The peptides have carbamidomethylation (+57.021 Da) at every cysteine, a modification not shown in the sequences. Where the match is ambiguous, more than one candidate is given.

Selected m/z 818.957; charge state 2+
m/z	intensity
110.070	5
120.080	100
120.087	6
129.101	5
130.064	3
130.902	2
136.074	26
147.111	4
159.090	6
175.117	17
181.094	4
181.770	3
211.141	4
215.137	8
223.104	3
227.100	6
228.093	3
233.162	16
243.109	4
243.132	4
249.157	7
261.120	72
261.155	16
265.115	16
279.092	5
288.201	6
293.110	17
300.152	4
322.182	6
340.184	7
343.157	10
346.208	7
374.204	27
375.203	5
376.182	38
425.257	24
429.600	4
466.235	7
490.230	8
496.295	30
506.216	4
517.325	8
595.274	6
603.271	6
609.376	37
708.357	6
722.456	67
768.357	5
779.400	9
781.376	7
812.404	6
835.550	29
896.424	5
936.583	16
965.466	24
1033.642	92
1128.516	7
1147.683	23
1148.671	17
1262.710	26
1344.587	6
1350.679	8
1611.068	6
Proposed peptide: [Carbamyl]-AFLDNPTIILAHIR (confidence 0.99)
Modifications: carbamylation on the N-terminus
Formula: C75H121N21O20
Monoisotopic mass: 1635.9097 Da
Protein match: Target of rapamycin complex 2 subunit MAPKAP1 (MAPKAP1, Q9BPZ7)
Organism: Homo sapiens
Precursor neutral mass: 1635.899 Da
Order not fixed by the main ion series: A1-L3
Fragment annotation:
immonium H 110.070
immonium F 120.080
y1 175.117
TI internal 215.137
FL-CO internal 233.162
FL internal 261.155
y2 288.201
LAH internal 322.182
LDN internal 343.157
b3 375.203
FLD internal 376.182
y3 425.257
b4 490.230
y4 496.295
y9²⁺ 517.325
y5 609.376
y6 722.456
y7 835.550
y8 936.583
y9 1033.642
y10 1147.683
y11 1262.710

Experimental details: The specimen is from Homo sapiens. The proteins were cleaved with trypsin. How were the ions fragmented? By HCD.